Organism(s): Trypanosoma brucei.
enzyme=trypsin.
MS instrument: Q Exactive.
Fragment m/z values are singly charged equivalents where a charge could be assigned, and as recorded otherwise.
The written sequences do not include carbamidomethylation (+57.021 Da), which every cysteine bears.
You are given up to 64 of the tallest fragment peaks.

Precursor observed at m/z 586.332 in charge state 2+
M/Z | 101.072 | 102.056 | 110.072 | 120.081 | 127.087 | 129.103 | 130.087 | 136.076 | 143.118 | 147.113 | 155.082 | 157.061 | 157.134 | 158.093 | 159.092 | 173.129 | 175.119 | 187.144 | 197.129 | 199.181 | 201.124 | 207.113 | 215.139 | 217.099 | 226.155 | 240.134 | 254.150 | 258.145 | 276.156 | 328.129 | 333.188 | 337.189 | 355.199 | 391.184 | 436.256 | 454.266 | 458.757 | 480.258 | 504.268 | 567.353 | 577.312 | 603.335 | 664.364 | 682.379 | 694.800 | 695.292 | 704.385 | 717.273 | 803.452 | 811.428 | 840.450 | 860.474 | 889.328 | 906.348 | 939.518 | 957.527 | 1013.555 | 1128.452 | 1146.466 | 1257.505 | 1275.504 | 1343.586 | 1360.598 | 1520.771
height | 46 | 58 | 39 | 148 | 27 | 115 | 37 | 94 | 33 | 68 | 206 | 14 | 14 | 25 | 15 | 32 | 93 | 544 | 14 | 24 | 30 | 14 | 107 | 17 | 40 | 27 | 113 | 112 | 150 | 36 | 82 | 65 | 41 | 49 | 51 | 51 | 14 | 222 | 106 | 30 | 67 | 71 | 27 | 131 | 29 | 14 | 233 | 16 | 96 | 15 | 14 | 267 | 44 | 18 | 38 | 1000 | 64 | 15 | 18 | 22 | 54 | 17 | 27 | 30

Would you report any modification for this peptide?
No.

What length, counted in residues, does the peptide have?
11 amino acid residues.

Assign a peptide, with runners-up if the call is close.
TLPGVTVLDEK
Confidence: almost certain
Alternatives: nothing close

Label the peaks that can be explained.
147.11 (y1) | 276.16 (y2) | 391.18 (y3) | 504.27 (y4) | 603.34 (y5) | 704.39 (y6) | 803.45 (y7) | 860.47 (y8) | 957.53 (y9) | 215.14 (b2) | 129.10 (y1-H2O) | 130.09 (y1-NH3) | 258.15 (y2-H2O) | 939.52 (y9-H2O) | 197.13 (b2-H2O) | 187.14 (a2) | 127.09 (internal PG-CO) | 155.08 (internal PG) | 173.13 (internal VT-CO) | 201.12 (internal VT) | 254.15 (internal PGV) | 355.20 (internal PGVT) | 454.27 (internal PGVTV) | 567.35 (internal PGVTVL) | 102.06 (E immonium)

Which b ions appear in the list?
b2.